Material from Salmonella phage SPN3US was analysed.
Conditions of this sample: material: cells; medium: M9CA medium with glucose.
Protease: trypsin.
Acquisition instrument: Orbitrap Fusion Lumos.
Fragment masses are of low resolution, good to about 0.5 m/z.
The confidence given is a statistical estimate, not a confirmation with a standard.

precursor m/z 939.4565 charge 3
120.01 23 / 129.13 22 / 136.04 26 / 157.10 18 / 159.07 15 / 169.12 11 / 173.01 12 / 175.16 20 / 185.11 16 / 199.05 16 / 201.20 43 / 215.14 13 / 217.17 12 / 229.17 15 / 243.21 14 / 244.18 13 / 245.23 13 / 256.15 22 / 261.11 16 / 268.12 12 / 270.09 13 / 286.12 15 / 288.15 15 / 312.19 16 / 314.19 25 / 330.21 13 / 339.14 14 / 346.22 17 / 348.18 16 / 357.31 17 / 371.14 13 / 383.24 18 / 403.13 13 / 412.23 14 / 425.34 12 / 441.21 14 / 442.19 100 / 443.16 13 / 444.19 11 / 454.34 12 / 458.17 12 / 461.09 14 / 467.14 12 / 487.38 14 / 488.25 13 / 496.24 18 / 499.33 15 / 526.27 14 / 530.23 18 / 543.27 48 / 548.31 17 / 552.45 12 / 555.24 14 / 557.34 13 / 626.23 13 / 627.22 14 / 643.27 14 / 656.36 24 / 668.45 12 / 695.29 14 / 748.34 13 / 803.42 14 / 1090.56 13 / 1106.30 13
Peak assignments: 175.16 y1; 288.15 y2; 442.19 y4; 543.27 y5; 656.36 y6; 803.42 y7; 201.20 b2; 314.19 b3; 548.31 b5; 157.10 y1-H2O; 526.27 y5-NH3; 530.23 b5-H2O; 286.12 a3; 173.01 a2 or y3(2+); 120.01 immonium F; 443.16 y4 iso1
Candidates, best first:
1) AEIFSLFAENNMELTDSTM(ox)LTPGIR (confidence 60%)
2) AEIFSLFAENNM(ox)ELTDSTMLTPGIR (confidence 20%)
3) AEIFSLFAENNM(ox)ELTDSTMLTPGLR (confidence 20%)
Precursor neutral mass: 2815.348 Da